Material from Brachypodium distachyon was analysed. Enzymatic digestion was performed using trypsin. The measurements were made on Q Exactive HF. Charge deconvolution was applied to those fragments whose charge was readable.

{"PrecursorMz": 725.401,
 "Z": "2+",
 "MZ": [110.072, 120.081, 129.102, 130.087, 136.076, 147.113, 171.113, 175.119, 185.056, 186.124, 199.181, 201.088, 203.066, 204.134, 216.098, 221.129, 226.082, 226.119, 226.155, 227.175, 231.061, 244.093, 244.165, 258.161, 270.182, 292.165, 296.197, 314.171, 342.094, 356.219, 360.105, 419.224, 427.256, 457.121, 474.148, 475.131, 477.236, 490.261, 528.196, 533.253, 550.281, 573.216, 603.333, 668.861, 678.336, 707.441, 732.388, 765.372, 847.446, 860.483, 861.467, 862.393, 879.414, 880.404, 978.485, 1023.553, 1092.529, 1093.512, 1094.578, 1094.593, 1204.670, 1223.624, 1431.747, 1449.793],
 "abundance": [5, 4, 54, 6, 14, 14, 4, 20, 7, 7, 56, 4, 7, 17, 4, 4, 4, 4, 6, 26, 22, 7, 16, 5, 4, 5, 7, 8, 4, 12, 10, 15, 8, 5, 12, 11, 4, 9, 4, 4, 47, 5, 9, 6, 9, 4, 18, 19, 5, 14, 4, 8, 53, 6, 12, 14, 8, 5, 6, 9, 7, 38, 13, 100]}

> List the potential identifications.
LIEAYKELASQGK, secure

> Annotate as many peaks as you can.
147.113 y1, 204.134 y2, 419.224 y4, 490.261 y5, 732.388 y7, 860.483 y8, 1023.553 y9, 1094.578 y10, 1223.624 y11, 668.861 y12(2+), 227.175 b2, 356.219 b3, 427.256 b4, 847.446 b7, 129.102 y1-H2O, 130.087 y1-NH3, 186.124 y2-H2O, 199.181 a2, 1449.793 precursor, 314.171 int IEA, 477.236 int IEAY, 136.076 imm(Y)

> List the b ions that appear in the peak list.
b2, b3, b4 and b7.

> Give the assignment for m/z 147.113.
Ion y1 is the peak at m/z 147.113: the last residue (K), charge 1+.

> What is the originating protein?
protein-disulfide reductase (LOC100837204, I1H4Q2), residues 60 to 72; the same sequence is also encoded elsewhere (other genes: 1).

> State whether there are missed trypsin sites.
n = 1; after K6.